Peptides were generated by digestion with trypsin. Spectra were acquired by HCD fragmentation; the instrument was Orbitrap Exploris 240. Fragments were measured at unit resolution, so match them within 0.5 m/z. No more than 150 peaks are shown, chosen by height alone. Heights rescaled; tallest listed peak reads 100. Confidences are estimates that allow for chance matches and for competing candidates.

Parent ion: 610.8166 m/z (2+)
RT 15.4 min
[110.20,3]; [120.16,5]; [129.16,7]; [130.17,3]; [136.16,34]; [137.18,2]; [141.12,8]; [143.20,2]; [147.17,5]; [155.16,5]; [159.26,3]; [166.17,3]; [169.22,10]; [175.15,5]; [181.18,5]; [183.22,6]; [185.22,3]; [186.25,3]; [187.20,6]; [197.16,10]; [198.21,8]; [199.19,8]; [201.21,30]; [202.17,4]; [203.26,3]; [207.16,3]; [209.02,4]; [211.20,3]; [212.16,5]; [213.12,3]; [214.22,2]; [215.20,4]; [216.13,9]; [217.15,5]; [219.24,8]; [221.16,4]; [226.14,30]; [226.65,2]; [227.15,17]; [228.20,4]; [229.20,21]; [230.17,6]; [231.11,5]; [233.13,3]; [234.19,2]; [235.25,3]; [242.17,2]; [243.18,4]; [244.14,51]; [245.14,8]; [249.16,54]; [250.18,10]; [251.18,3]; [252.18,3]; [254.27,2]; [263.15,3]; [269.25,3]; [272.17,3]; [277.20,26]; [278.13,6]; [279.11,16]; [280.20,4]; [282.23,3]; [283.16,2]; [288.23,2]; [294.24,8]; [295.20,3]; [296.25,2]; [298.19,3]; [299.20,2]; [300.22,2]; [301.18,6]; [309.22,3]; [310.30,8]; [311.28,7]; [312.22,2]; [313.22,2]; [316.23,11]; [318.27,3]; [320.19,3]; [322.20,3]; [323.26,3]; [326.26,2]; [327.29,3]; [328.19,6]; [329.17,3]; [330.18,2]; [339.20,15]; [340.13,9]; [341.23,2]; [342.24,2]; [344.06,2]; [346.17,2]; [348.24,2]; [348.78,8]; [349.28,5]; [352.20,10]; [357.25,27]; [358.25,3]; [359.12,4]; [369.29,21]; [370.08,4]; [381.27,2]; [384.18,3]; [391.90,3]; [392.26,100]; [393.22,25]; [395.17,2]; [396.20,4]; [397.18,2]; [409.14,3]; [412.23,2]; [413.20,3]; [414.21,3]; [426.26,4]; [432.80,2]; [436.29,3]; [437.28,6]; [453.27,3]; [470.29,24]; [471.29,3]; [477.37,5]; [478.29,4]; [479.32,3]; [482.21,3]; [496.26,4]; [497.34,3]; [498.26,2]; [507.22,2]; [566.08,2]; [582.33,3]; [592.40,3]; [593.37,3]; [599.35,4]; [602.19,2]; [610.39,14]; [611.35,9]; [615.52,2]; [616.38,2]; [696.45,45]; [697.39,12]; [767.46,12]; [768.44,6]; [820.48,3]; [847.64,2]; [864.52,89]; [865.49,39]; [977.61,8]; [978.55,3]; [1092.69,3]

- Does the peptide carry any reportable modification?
  None.

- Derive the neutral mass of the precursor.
  The expression (m/z − 1.00728) × 2 evaluates to 1219.619 Da.

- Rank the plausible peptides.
  1. QDLPAPETPPR: confident

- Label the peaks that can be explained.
    175.15 y1
  272.17 y2
  369.29 y3
  470.29 y4
  599.35 y5
  696.45 y6
  348.78 y6(2+)
  767.46 y7
  864.52 y8
  977.61 y9
  1092.69 y10
  244.14 b2
  357.25 b3
  352.20 y3-NH3
  453.27 y4-NH3
  582.33 y5-NH3
  226.14 b2-H2O
  339.20 b3-H2O
  436.29 b4-H2O
  437.28 b4-NH3
  216.13 a2
  426.26 a4
  358.25 b3 M+1
  471.29 y4 M+1
  697.39 y6 M+1
  768.44 y7 M+1
  865.49 y8 M+1
  978.55 y9 M+1

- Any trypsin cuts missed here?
  No site was missed.

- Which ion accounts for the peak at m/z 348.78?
  Peak m/z 348.78 -> y6(2+): the last 6 residues (PETPPR), charge 2+.